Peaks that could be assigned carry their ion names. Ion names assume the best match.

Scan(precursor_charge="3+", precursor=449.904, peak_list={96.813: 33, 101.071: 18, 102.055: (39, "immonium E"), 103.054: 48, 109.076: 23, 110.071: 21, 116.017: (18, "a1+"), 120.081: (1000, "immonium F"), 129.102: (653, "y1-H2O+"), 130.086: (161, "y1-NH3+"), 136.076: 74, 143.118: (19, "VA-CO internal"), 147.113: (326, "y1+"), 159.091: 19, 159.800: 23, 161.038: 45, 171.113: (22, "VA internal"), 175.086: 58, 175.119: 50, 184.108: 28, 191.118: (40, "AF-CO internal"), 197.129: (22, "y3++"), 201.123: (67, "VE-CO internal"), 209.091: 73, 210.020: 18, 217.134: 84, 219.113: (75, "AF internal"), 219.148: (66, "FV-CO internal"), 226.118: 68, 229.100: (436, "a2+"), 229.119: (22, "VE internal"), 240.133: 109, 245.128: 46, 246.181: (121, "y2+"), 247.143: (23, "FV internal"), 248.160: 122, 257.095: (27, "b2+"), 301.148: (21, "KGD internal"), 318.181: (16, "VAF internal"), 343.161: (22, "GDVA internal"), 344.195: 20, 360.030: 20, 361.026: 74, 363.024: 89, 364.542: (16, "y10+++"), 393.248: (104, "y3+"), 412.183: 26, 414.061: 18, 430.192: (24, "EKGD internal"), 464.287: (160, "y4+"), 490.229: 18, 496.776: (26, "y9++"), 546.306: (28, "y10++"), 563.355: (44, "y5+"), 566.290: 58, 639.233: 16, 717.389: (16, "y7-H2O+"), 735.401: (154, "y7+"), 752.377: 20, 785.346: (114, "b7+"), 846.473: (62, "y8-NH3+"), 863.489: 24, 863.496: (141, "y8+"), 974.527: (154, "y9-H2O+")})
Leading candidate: C[Pyro-carbamidomethyl]LVEKGDVAFVK
Certainty: moderate, 75%
Could also be: none of these - very weak, 25%

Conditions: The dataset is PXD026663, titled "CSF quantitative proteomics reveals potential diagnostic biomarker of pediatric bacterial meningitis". The origin of the sample is Homo sapiens. CSF 50 ul, RapigestSF denaturation, DTT reduction, IAM alkylation, overnight trypsin digestion, desalting; nanoLC (EASY-nLC 1000) Q Exactive Plus, 120 min gradient, DDA HCD. Recorded for this sample: material: cerebrospinal fluid. Digestion enzyme: trypsin. Peaks come from MaxQuant's processed lists, in which most multiply charged fragments are given as 1+.